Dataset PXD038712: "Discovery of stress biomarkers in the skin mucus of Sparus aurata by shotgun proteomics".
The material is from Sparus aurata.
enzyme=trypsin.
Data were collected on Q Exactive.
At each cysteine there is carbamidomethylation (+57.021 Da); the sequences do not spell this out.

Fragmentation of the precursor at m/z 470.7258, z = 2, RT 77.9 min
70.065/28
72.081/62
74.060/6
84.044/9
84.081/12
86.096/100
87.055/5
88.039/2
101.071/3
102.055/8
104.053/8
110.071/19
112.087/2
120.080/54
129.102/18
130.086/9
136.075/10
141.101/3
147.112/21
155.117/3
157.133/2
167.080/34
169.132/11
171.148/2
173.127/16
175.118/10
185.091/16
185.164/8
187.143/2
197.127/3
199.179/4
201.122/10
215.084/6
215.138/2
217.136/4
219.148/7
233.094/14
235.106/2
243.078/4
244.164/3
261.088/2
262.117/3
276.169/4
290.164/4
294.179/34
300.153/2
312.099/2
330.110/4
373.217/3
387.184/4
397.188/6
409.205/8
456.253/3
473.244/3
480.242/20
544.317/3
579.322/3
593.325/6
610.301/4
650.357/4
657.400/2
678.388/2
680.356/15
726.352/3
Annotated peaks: 147.112 (y1+ +K), 294.179 (y2+ +F), 409.205 (y3+ +D), 480.242 (y4+ +A), 593.325 (y5+ +L), 680.356 (y6+ +S), 261.088 (b2+ +EM), 129.102 (y1-H2O+), 130.086 (y1-NH3+), 276.169 (y2-H2O+), 243.078 (b2-H2O+), 330.110 (b3-H2O+), 102.055 (a1+), 233.094 (a2+), 173.127 (internal SL-CO), 201.122 (internal SL), 300.153 (internal LAD), 387.184 (internal SLAD), 84.044 (immonium E-H2O), 84.081 (immonium K-NH3), 86.096 (immonium L/I), 88.039 (immonium D), 104.053 (immonium M), 120.080 (immonium F)
Assignment: EMSLADFK [99%]
Modifications: none
Calculated mass: 939.4372 Da
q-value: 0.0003
Source protein: Thioredoxin-dependent peroxide reductase, mitochondrial (PRDX3, A0A671XM95)
Position in protein: 96-103
Measured neutral mass: 939.437 Da
Residues the ladder does not order: E1-M2